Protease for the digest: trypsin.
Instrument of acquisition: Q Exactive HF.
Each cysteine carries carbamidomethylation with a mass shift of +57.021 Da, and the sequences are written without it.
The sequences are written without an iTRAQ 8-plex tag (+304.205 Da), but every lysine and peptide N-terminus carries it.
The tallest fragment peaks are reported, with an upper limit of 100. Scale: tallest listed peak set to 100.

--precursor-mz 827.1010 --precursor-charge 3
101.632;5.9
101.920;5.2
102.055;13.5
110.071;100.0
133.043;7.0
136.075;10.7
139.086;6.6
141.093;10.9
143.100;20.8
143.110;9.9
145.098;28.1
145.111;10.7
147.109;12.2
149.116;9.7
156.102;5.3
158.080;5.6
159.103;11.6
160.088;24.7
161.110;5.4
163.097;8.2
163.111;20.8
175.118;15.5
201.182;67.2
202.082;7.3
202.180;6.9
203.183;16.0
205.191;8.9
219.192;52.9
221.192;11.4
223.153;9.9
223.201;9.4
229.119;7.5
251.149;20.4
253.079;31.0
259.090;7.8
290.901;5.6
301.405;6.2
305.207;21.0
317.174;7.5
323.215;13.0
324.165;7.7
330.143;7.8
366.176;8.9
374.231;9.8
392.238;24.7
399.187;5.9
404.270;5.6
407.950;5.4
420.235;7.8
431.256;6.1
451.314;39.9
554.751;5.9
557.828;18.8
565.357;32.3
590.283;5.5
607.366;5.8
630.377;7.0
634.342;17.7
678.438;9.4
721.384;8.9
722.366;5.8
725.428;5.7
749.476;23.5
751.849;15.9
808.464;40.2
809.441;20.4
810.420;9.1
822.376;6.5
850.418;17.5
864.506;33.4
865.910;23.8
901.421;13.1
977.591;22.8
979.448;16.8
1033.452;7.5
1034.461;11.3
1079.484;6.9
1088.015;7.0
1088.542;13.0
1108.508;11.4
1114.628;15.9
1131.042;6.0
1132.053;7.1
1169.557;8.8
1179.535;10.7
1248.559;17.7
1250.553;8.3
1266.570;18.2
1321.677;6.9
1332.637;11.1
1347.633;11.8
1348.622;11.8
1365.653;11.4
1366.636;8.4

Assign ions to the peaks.
imm(E): 102.055
imm(H): 110.071
SVH internal: 324.165
HLD internal: 366.176
b1: 392.238
b2-H2O: 431.256
y1: 451.314
y7++: 557.828
y2: 565.357
y8++: 607.366
b4: 634.342
y3: 678.438
b5: 721.384
y4: 749.476
b12++: 751.849
b6: 850.418
y5: 864.506
b14++: 865.910
b15++: 901.421
y6: 977.591
b7: 979.448
b8: 1108.508
y7: 1114.628
b9: 1179.535
b10-H2O: 1248.559
b10: 1266.570
b11-H2O: 1347.633
b11-NH3: 1348.622
b11: 1365.653

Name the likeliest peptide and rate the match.
SGGQSEEEASVHLDAINK, probability 0.99

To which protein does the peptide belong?
Fructose-bisphosphate aldolase (C7M84_007123, A0A3R7PR20), residues 391 to 408; number of other genes with the same peptide: 1.